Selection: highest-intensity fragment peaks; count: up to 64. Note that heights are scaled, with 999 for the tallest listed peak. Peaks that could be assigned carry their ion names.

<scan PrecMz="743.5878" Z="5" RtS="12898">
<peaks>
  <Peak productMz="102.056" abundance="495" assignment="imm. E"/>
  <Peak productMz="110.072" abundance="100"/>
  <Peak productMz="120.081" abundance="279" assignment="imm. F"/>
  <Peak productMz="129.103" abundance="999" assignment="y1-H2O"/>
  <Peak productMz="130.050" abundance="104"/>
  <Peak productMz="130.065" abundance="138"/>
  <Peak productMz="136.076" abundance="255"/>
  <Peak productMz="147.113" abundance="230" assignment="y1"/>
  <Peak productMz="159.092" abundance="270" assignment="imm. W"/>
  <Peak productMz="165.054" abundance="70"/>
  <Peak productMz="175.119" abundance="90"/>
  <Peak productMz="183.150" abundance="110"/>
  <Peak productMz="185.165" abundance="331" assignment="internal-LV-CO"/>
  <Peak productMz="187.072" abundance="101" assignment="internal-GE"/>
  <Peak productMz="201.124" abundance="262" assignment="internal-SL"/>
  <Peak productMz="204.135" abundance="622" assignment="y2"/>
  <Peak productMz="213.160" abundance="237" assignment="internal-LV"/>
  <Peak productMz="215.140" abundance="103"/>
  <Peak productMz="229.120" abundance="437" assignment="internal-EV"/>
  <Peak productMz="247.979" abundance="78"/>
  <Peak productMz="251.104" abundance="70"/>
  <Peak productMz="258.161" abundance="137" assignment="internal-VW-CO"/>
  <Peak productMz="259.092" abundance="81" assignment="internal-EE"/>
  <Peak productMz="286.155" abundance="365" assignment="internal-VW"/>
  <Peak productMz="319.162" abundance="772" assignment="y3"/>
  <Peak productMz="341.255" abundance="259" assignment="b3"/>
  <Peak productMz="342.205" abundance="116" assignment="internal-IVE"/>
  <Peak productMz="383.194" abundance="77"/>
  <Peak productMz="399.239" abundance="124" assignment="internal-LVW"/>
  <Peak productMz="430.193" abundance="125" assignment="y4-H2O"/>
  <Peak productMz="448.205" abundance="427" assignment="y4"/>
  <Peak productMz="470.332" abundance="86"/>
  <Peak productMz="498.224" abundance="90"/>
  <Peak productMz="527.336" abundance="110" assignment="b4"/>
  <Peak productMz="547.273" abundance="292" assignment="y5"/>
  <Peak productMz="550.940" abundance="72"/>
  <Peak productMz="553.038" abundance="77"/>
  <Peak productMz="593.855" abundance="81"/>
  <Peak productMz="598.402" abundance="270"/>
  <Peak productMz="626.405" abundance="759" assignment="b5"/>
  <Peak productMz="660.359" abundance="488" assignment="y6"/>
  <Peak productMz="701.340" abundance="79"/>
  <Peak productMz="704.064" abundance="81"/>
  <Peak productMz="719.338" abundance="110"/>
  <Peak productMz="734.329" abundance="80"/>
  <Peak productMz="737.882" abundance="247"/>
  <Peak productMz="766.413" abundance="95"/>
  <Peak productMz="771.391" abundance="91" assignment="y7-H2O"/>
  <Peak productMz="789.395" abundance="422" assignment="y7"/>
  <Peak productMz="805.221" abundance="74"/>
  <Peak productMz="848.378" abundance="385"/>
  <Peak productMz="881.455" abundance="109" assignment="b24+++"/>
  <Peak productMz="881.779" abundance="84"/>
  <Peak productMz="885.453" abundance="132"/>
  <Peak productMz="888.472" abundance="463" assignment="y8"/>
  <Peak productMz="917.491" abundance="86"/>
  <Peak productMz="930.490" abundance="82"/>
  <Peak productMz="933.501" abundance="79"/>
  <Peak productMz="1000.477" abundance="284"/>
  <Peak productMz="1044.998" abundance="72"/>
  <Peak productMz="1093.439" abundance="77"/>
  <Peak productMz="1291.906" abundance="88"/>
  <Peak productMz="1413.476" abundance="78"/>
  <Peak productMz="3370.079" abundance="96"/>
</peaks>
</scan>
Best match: KLVWVPSDKSGFEPASLKEEVGEEAIVELVEN[Deamidated]GK
Confidence: strong, 90%
Calculated monoisotopic mass: 3712.9087 Da; Protein's organism: Homo sapiens

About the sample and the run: organism=Homo sapiens. Recorded for this sample: material: peripheral blood mononuclear cells; treatment: inflammatory stimulation; extract: cytoplasmic protein fraction; method: Q Exactive, shotgun LC-MS/MS. Proteolytic enzyme: trypsin. Precursors were fragmented using HCD.